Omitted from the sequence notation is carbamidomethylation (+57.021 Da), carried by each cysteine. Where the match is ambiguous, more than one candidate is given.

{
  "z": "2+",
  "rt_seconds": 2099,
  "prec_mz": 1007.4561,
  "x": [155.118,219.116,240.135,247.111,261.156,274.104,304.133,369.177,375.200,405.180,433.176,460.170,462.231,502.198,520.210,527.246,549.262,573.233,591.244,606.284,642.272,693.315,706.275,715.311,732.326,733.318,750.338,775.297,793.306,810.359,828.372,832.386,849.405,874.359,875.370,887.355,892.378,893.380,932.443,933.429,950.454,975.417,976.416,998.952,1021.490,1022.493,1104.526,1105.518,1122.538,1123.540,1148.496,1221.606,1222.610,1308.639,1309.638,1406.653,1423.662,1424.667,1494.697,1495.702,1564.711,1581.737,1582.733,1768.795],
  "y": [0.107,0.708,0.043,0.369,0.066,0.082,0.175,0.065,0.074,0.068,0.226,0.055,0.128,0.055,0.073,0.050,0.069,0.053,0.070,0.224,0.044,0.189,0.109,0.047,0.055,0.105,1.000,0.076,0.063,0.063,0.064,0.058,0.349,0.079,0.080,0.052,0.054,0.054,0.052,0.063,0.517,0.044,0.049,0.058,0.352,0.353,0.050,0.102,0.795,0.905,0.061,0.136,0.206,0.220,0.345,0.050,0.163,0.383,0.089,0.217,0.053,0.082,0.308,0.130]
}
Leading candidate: M(ox)VGESADSVTATVGSGSSNNK, probability 0.99
PTMs: oxidation on M1; Elemental formula: C78H132N24O36S; Explained intensity: 85%; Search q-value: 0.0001; Measured neutral mass: 2012.898 Da
Annotated peaks: 750.338: y8, 1123.540: y12 isotope, 1122.538: y12, 219.116: a2, 950.454: y10, 247.111: b2, 1022.493: y11 isotope, 1021.490: y11, 849.405: y9, 1309.638: y14 isotope, 433.176: b4, 606.284: y6, 1308.639: y14, 693.315: y7, 304.133: b3, 1423.662: y15, 1221.606: y13, 462.231: y4, 706.275: b7, 733.318: y8-NH3, 1105.518: y12-NH3, 1494.697: y16, 274.104: int GES, 1581.737: y17, 875.370: b9-H2O isotope, 874.359: b9-H2O, 775.297: b8-H2O, 375.200: y3, 520.210: b5, 591.244: b6, 549.262: y5, 405.180: a4, 261.156: y2, 369.177: b4-CH4SO, 828.372: b9-CH4SO, 793.306: b8, 933.429: y10-NH3, 832.386: y9-NH3, 998.952: parent-NH3++, 502.198: b5-H2O, 732.326: y8-H2O, 893.380: b9 isotope, 892.378: b9, 573.233: b6-H2O, 1564.711: y17-NH3, 932.443: y10-H2O, 1104.526: y12-H2O, 1406.653: y15-NH3, 527.246: b6-CH4SO, 976.416: b10-H2O isotope, 975.417: b10-H2O, 642.272: b7-CH4SO, 240.135: b3-CH4SO

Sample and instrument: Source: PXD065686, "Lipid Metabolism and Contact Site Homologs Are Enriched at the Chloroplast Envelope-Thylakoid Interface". Species sampled: Lathyrus oleraceus. Sample conditions: material: chloroplast membrane fraction; extract: sucrose gradient membrane fraction, in-gel tryptic digest. Proteins were digested with trypsin. The peptides were measured on Orbitrap Eclipse.